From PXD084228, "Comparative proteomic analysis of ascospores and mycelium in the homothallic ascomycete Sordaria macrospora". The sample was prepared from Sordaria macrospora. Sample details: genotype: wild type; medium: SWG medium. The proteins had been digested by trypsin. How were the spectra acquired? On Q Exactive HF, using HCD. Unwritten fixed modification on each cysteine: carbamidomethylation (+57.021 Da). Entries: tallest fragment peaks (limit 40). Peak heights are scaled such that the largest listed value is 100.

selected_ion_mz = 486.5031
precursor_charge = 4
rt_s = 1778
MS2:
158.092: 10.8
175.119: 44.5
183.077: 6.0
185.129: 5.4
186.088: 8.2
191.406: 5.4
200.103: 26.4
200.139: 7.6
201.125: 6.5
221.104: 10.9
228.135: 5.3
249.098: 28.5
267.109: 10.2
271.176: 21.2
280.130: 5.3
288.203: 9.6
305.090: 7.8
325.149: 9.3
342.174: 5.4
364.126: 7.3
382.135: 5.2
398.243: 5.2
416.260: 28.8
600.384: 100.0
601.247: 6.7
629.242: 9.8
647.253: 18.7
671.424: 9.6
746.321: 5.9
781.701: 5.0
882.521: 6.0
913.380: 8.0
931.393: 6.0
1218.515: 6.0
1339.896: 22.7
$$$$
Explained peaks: 175.119 = y1 +R, 288.203 = y2 +L, 416.260 = y3 +Q, 600.384 = y5 +IA, 671.424 = y6 +A, 267.109 = b2 +EH, 382.135 = b3 +D, 647.253 = b5 +QH, 746.321 = b6 +V, 931.393 = b8 +AN, 158.092 = y1-17, 271.176 = y2-17, 249.098 = b2-18, 364.126 = b3-18, 629.242 = b5-18, 913.380 = b8-18, 185.129 = int AI, 186.088 = int AN, 200.103 = int AQ, 200.139 = int NL-28, 228.135 = int NL
Likeliest peptide: EHDQHVANLNNAIAQLR
Assignment confidence: 99%
Precursor mass error: +3.3 ppm
Explained intensity: 78%
Bond coverage: 10 of 16
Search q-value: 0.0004
Protein match: TauD/TfdA-like domain-containing protein (SMACR_05898, A0A8S9A128)
Residues: 566-582
Neutral mass: 1941.983 Da